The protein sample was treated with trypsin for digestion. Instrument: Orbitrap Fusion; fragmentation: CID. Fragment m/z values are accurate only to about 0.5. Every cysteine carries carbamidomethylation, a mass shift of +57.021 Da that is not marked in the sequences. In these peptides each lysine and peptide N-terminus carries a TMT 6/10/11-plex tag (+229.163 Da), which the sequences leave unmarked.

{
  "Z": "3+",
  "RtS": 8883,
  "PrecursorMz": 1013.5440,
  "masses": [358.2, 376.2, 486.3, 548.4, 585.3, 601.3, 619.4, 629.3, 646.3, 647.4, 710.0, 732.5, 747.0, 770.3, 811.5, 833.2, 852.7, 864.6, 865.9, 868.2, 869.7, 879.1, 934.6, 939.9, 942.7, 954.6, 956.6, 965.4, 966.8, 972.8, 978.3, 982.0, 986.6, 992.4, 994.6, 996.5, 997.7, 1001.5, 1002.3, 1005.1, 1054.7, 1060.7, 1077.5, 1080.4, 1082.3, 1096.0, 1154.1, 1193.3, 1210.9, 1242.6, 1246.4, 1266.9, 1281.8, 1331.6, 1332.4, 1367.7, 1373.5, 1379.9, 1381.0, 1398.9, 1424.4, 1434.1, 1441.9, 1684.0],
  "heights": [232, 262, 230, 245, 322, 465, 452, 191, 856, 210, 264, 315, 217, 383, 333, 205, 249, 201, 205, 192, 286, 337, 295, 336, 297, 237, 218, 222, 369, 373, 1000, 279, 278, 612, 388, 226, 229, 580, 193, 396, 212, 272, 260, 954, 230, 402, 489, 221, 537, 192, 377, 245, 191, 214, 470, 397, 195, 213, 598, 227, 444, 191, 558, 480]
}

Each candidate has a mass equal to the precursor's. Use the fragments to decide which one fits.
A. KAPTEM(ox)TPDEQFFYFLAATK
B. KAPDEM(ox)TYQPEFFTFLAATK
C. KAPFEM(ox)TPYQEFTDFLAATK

Candidate C. b and y ions matched in the spectrum: 11 for A, 13 for B and 16 for C.

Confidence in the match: 99%
Explained peaks: b14++ (1080.4), b16++ (1210.9), b15++ (1154.1), b19++ (1332.4), y4 (619.4), y7 (994.6), b9++ (770.3), b17++ (1246.4), b12++ (972.8), y5 (732.5), y1 (376.2), y8-H2O (1077.5), y3 (548.4), y1-H2O (358.2), y9 (1242.6), b18++ (1281.8)